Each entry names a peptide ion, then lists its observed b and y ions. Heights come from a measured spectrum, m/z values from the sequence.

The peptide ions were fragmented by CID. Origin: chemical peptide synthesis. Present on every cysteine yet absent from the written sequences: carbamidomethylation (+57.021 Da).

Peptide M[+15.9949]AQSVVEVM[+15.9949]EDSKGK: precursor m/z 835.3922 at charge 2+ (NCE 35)
347.138, 24% [b3+]
419.261, 29% [y4+]
533.239, 12% [b5+]
534.288, 18% [y5+]
632.307, 18% [b6+]
663.331, 18% [y6+]
726.356, 18% [y13++]
761.350, 12% [b7+]
762.339, 12% [b14++]
810.366, 29% [y7+]
860.418, 6% [b8+]
909.435, 35% [y8+]
1038.477, 65% [y9+]
1137.546, 100% [y10+]
1236.614, 18% [y11+]
1251.523, 12% [b11+]
1323.646, 41% [y12+]

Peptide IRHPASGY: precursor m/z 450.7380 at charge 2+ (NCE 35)
182.081, 32% [y1+]
239.103, 13% [y2+]
252.656, 21% [b4++]
270.192, 25% [b2+]
288.174, 11% [b5++]
326.135, 38% [y3+]
331.690, 46% [b6++]
360.201, 49% [b7++]
394.196, 5% [y7++]
397.172, 4% [y4+]
407.251, 100% [b3+]
494.225, 81% [y5+]
504.304, 6% [b4+]
575.341, 88% [b5+]
631.283, 15% [y6+]
662.373, 8% [b6+]
719.395, 12% [b7+]
787.385, 2% [y7+]

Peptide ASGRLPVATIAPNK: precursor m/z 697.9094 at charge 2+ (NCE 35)
261.156, 4% [y2+]
341.206, 9% [b7++]
358.208, 38% [y3+]
372.199, 5% [b4+]
427.248, 2% [b9++]
429.246, 18% [y4+]
483.790, 1% [b10++]
485.283, 3% [b5+]
519.309, 1% [b11++]
542.330, 4% [y5+]
567.835, 2% [b12++]
582.336, 1% [b6+]
590.364, 1% [y11++]
618.875, 3% [y12++]
624.857, 1% [b13++]
643.377, 6% [y6+]
662.391, 3% [y13++]
681.404, 9% [b7+]
714.414, 4% [y7+]
752.441, 8% [b8+]
853.489, 8% [b9+]
910.536, 8% [y9+]
966.573, 25% [b10+]
1023.620, 4% [y10+]
1037.610, 100% [b11+]
1248.706, 4% [b13+]

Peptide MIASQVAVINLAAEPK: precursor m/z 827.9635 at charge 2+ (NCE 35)
244.166, 7% [y2+]
245.132, 2% [b2+]
316.169, 3% [b3+]
373.208, 11% [y3+]
403.201, 2% [b4+]
428.250, 2% [y8++]
444.245, 18% [y4+]
513.303, 3% [y10++]
515.282, 12% [y5+]
531.260, 6% [b5+]
628.366, 8% [y6+]
630.328, 24% [b6+]
670.383, 2% [y13++]
701.365, 14% [b7+]
742.409, 53% [y7+]
762.443, 2% [y15++]
800.433, 30% [b8+]
855.493, 66% [y8+]
913.518, 25% [b9+]
954.562, 43% [y9+]
1025.599, 100% [y10+]
1027.560, 5% [b10+]
1124.667, 40% [y11+]
1140.645, 12% [b11+]
1211.682, 21% [b12+]
1252.726, 9% [y12+]
1282.719, 27% [b13+]
1339.758, 9% [y13+]
1410.795, 9% [y14+]
1411.761, 33% [b14+]

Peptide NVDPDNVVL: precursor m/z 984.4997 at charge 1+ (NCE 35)
426.198, 11% [b4+]
541.225, 13% [b5+]
655.268, 7% [b6+]
656.361, 26% [y6+]
754.337, 91% [b7+]
771.388, 15% [y7+]
853.405, 100% [b8+]
870.457, 1% [y8+]

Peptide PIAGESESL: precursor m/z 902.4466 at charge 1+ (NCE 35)
282.181, 10% [b3+]
339.203, 7% [b4+]
348.177, 2% [y3+]
435.209, 5% [y4+]
468.245, 73% [b5+]
555.277, 32% [b6+]
564.251, 3% [y5+]
621.273, 18% [y6+]
684.320, 100% [b7+]
692.310, 59% [y7+]
771.352, 96% [b8+]
805.394, 5% [y8+]

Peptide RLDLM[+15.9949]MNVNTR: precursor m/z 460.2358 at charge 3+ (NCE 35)
175.119, 4% [y1+]
245.143, 3% [y4++]
276.167, 11% [y2+]
302.164, 10% [y5++]
323.173, 99% [b5++]
367.684, 21% [y6++]
385.219, 11% [b3+]
388.693, 39% [b6++]
390.210, 92% [y3+]
441.202, 25% [y7++]
445.715, 64% [b7++]
489.278, 53% [y4+]
495.249, 100% [b8++]
497.744, 4% [y8++]
498.303, 40% [b4+]
552.270, 7% [b9++]
603.321, 40% [y5+]
611.800, 1% [y10++]
645.339, 67% [b5+]
734.361, 22% [y6+]
776.379, 7% [b6+]
890.422, 9% [b7+]

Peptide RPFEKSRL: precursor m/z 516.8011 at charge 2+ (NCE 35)
254.161, 14% [b2+]
390.224, 9% [y6++]
438.751, 23% [y7++]
451.254, 100% [b7++]
503.330, 32% [y4+]
530.272, 27% [b4+]
745.399, 5% [b6+]
779.441, 5% [y6+]
876.494, 36% [y7+]

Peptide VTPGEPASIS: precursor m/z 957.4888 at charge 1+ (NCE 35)
474.256, 15% [y5+]
652.330, 10% [b7+]
739.362, 7% [b8+]
757.373, 100% [y8+]
852.446, 43% [b9+]
858.420, 1% [y9+]

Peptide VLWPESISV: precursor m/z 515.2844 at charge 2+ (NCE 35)
205.118, 26% [y2+]
213.160, 6% [b2+]
318.202, 5% [y3+]
399.239, 64% [b3+]
405.234, 10% [y4+]
496.292, 4% [b4+]
534.277, 5% [y5+]
625.334, 14% [b5+]
631.330, 100% [y6+]
712.366, 9% [b6+]
817.409, 6% [y7+]
825.451, 34% [b7+]
912.483, 21% [b8+]

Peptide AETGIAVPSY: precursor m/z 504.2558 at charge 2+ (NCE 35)
182.081, 10% [y1+]
201.087, 1% [b2+]
269.113, 2% [y2+]
366.166, 87% [y3+]
465.234, 38% [y4+]
472.240, 32% [b5+]
536.271, 39% [y5+]
543.277, 53% [b6+]
642.346, 100% [b7+]
807.425, 5% [y8+]
826.430, 11% [b9+]

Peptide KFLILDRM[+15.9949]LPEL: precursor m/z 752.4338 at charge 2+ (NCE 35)
261.145, 3% [y2+]
276.171, 3% [b2+]
358.197, 51% [y3+]
389.255, 6% [b3+]
471.281, 5% [y4+]
502.339, 13% [b4+]
517.297, 3% [b8++]
573.839, 16% [b9++]
615.423, 11% [b5+]
622.365, 19% [b10++]
686.886, 78% [b11++]
688.386, 5% [y11++]
730.450, 31% [b6+]
774.418, 31% [y6+]
886.551, 6% [b7+]
889.445, 24% [y7+]
1002.529, 40% [y8+]
1033.586, 7% [b8+]
1115.613, 21% [y9+]
1146.670, 100% [b9+]
1228.697, 21% [y10+]
1375.765, 16% [y11+]